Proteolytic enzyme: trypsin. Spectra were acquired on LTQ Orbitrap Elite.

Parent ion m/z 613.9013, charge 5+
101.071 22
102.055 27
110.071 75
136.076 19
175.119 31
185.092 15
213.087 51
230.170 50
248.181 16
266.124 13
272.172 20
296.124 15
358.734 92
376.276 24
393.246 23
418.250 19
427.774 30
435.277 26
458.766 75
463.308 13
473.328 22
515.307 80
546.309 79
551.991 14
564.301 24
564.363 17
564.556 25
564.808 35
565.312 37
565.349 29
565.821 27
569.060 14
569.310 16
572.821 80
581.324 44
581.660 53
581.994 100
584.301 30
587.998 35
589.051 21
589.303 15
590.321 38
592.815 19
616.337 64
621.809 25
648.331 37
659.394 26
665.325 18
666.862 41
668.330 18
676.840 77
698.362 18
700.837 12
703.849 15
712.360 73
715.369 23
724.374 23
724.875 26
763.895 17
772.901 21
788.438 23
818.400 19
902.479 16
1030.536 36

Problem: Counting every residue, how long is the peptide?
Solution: The peptide is 23 residues long.

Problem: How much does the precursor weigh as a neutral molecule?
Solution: 3064.470 Da, calculated as (m/z − 1.00728) × 5.

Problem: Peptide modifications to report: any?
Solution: Yes, namely a TMT 6/10/11-plex tag on the N-terminus, phosphorylation on S19 and a TMT 6/10/11-plex tag on K22.

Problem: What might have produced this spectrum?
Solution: [TMT6plex]-STQLENQHQGAPDTSDLMS[Phospho]PSK[TMT6plex]R (confidence 98%)

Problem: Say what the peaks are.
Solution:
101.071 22 immonium Q
102.055 27 immonium E
110.071 75 immonium H
136.076 19 ?
175.119 31 y1
185.092 15 int(PS)
213.087 51 int(PD)
230.170 50 cleaved tag
248.181 16 ?
266.124 13 int(QH)
272.172 20 ?
296.124 15 ?
358.734 92 y4^2
376.276 24 ?
393.246 23 y5-H3PO4^2
418.250 19 b2
427.774 30 ?
435.277 26 ?
458.766 75 y6-H3PO4^2
463.308 13 ?
473.328 22 ?
515.307 80 y7-H3PO4^2
546.309 79 b3
551.991 14 ?
564.301 24 y7^2
564.363 17 ?
564.556 25 ?
564.808 35 ?
565.312 37 ?
565.349 29 ?
565.821 27 ?
569.060 14 ?
569.310 16 ?
572.821 80 y8-H3PO4^2
581.324 44 ?
581.660 53 ?
581.994 100 ?
584.301 30 b8^2
587.998 35 ?
589.051 21 ?
589.303 15 ?
590.321 38 ?
592.815 19 ?
616.337 64 y9-H3PO4^2
621.809 25 y8^2
648.331 37 b9^2
659.394 26 b4
665.325 18 y9^2
666.862 41 y10-H3PO4^2
668.330 18 b10-NH3^2
676.840 77 b10^2
698.362 18 ?
700.837 12 ?
703.849 15 b11-NH3^2
712.360 73 b11^2
715.369 23 ?
724.374 23 y11-H3PO4^2
724.875 26 y11-H3PO4^2 M+1
763.895 17 ?
772.901 21 y12-H3PO4^2
788.438 23 b5
818.400 19 b13^2
902.479 16 b6
1030.536 36 b7

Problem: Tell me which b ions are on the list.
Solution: b2, b3, b4, b5, b6, b7, b8, b9, b10, b11 and b13.

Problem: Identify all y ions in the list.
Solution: y1, y4, y7, y8 and y9.

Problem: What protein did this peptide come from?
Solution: Integrator complex subunit 10 (Ints10, A0ABK0M081), residues 266 to 288.